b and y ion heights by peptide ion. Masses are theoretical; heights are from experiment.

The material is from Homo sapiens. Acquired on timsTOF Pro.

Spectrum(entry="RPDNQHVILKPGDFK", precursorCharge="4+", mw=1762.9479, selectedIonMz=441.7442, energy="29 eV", peakList=[(254.161, 12, "b2"), (294.181, 22, "y2"), (346.192, 17, "y6(2+)"), (369.188, 51, "b3"), (374.678, 43, "b6(2+)"), (409.208, 18, "y3"), (424.212, 33, "b7(2+)"), (459.276, 20, "y8(2+)"), (466.230, 12, "y4"), (480.754, 50, "b8(2+)"), (483.231, 53, "b4"), (537.296, 18, "b9(2+)"), (563.282, 73, "y5"), (611.290, 100, "b5"), (691.377, 20, "y6"), (748.349, 57, "b6"), (755.904, 19, "y13(2+)"), (804.431, 8, "y14(2+)"), (804.461, 21, "y7"), (847.417, 7, "b7"), (917.545, 10, "y8"), (960.501, 17, "b8"), (1073.585, 29, "b9"), (1201.680, 17, "b10")])

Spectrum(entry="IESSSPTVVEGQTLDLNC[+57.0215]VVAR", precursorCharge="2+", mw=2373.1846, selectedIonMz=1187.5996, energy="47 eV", peakList=[(246.156, 56, "y2"), (330.166, 51, "b3"), (345.224, 34, "y3"), (444.293, 41, "y4"), (504.230, 29, "b5"), (601.283, 30, "b6"), (604.324, 26, "y5"), (702.330, 38, "b7"), (718.366, 76, "y6"), (801.399, 98, "b8"), (831.451, 46, "y7"), (900.467, 71, "b9"), (946.477, 100, "y8"), (1029.510, 64, "b10"), (1059.562, 49, "y9"), (1160.609, 63, "y10"), (1214.590, 12, "b12"), (1288.668, 62, "y11"), (1315.638, 9, "b13"), (1345.689, 42, "y12"), (1428.722, 18, "b14"), (1474.732, 25, "y13"), (1543.749, 29, "b15"), (1573.800, 21, "y14"), (1656.833, 35, "b16")])

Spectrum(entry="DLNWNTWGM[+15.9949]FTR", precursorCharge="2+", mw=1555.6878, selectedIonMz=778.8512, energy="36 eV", peakList=[(276.167, 58, "y2"), (343.161, 100, "b3"), (423.235, 83, "y3"), (529.241, 44, "b4"), (627.292, 45, "y5"), (643.283, 24, "b5"), (744.331, 57, "b6"), (813.371, 89, "y6"), (914.419, 57, "y7"), (930.410, 23, "b7"), (1028.462, 41, "y8"), (1214.541, 39, "y9"), (1328.584, 5, "y10")])

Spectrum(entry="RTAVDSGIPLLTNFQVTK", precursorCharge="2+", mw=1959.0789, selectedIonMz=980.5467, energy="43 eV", peakList=[(543.289, 44, "b5"), (687.342, 100, "b7"), (736.399, 97, "y6"), (800.426, 60, "b8"), (897.479, 90, "b9"), (1010.563, 95, "b10"), (1160.667, 73, "y10"), (1273.751, 21, "y11")])

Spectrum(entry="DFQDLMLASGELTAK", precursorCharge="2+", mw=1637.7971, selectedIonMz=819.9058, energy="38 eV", peakList=[(319.198, 42, "y3"), (391.161, 71, "b3"), (506.188, 100, "b4"), (561.324, 96, "y5"), (618.346, 77, "y6"), (619.272, 78, "b5"), (705.378, 78, "y7"), (750.313, 46, "b6"), (776.415, 37, "y8"), (863.397, 36, "b7"), (889.499, 98, "y9"), (934.434, 40, "b8"), (1020.539, 91, "y10"), (1133.623, 33, "y11"), (1248.650, 38, "y12"), (1376.709, 43, "y13")])